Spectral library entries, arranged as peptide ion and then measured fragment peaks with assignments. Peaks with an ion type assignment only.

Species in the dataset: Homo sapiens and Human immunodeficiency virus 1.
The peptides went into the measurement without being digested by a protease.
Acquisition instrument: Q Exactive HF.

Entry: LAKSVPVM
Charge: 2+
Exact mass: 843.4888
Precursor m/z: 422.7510
No.	ProductMz	height	annotation
1	60.044	100	immonium S
2	70.065	498	immonium P
3	72.081	436	immonium V
4	84.081	333	immonium K-NH3
5	86.097	938	immonium L/I
6	104.053	323	immonium M
7	150.059	1000	y1
8	157.133	127	a2
9	185.129	81	b2
10	249.127	60	y2
11	346.180	103	y3
12	481.313	79	b5-H2O
13	499.324	144	b5
14	568.381	818	a6
15	578.366	164	b6-H2O
16	596.377	258	b6
17	731.417	114	y7
END
Match confidence: secure